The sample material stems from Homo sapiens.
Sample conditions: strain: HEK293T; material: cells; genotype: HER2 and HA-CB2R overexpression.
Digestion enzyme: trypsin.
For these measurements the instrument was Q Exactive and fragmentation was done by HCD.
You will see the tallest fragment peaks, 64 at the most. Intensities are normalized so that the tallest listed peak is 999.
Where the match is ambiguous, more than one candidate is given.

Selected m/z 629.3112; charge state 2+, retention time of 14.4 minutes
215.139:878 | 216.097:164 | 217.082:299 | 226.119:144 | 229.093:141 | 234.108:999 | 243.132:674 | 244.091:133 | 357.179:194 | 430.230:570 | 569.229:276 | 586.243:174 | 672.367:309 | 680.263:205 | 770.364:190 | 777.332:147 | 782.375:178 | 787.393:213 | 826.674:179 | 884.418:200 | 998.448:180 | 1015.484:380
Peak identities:
- y2 +TN, 234.108
- y4 +PV, 430.230
- y6 +NK, 672.367
- y7 +D, 787.393
- y9 +NN, 1015.484
- b2 +LE, 243.132
- b3 +N, 357.179
- b5 +ND, 586.243
- y2-H2O, 216.097
- y2-NH3, 217.082
- y7-NH3, 770.364
- y8-NH3, 884.418
- y9-NH3, 998.448
- b5-NH3, 569.229
- a2, 215.139
- int(NN), 229.093
- int(EN), 244.091
Possible peptides:
  LENNDNKPVTN | almost certain
Molecular formula: C51H84N16O21; Monoisotopic mass: 1256.5997 Da; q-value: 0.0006; Neutral mass: 1256.608 Da; Cleavage: one end was not made by the enzyme; Order not fixed by the main ion series: L1-E2, N6-K7, P8-V9, T10-N11